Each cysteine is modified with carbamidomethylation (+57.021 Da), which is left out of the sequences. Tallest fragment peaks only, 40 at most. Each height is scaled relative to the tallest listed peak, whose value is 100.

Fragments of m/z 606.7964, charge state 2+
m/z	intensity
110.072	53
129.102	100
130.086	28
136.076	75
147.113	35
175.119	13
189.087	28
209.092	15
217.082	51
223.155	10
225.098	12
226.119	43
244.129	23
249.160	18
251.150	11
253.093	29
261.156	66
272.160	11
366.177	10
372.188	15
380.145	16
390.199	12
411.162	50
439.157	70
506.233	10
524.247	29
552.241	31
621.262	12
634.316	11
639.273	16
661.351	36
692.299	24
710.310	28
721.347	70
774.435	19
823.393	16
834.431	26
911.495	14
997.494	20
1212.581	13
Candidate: ADDHISALENK 99%
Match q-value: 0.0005 | Protein: Probable prefoldin subunit 6 (LOC118269673, A0A2H1VTU6) | Measured neutral mass: 1211.578 Da | Order not fixed by the main ion series: A1-D3
Labelled peaks: 110.072 H immonium, 129.102 y1-H2O+, 130.086 y1-NH3+, 147.113 y1+, 223.155 int(HI-CO), 225.098 int(DH-CO), 244.129 y2-NH3+, 251.150 int(HI), 253.093 int(DH), 261.156 y2+, 272.160 int(ISA), 366.177 int(DHI), 372.188 y3-H2O+, 390.199 y3+, 411.162 a4+, 439.157 b4+, 524.247 a5+, 552.241 b5+, 621.262 b6-H2O+, 639.273 b6+, 661.351 y6+, 692.299 b7-H2O+, 710.310 b7+, 774.435 y7+, 823.393 b8+, 911.495 y8+, 1212.581 p+

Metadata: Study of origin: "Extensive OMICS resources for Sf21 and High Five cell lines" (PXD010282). The study covers Spodoptera frugiperda and Trichoplusia ni. Experimental condition: strain: Sf21; material: cells; extract: tryptic peptides, high pH reversed-phase prefractionated; method: MaxQuant Andromeda peak list, HCD FTMS. Digestion protease: trypsin. The peak lists were processed by MaxQuant, which moves fragments of known charge to their 1+ m/z.